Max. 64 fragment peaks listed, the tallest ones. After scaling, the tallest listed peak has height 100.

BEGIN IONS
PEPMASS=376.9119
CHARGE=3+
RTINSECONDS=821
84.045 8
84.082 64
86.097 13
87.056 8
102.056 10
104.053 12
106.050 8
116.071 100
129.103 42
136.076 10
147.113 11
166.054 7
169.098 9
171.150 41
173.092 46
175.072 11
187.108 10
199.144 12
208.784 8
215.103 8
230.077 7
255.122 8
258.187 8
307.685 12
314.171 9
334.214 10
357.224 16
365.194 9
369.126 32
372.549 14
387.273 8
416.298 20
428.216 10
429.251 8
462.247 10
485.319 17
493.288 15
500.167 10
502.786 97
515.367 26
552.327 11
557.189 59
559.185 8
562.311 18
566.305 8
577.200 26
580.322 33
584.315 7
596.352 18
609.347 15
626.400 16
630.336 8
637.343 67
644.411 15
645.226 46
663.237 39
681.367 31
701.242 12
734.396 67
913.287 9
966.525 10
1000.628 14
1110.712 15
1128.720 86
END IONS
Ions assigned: imm E-H2O at 84.045 | imm K-NH3 at 84.082 | imm L/I at 86.097 | imm E at 102.056 | y1-H2O at 129.103 | y1 at 147.113 | y4^2+ at 258.187 | b5^2+ at 307.685 | b3 at 357.224 | y3 at 416.298 | b4 at 485.319 | y4 at 515.367 | b5-H2O at 596.352 | y5-H2O at 626.400 | y5 at 644.411 | parent at 1128.720
Call: RISKEVIRK
Confidence: probable
Modifications: none
Elemental formula: C49H93N17O13
Calculated mass: 1127.7139 Da
Precursor error: -0.0 ppm
Backbone bonds with an ion: 5 of 8
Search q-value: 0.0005
Species: Homo sapiens
Neutral mass: 1127.714 Da

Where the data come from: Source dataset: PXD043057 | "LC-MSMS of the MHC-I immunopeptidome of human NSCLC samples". organism=Homo sapiens. The sample: material: lung tumor tissue; clinical group: non-small cell lung carcinoma; extract: MHC class I immunoprecipitation (W6/32), eluted peptides. The peptides under study were measured in the absence of a protease digestion step. MS instrument: orbitrap.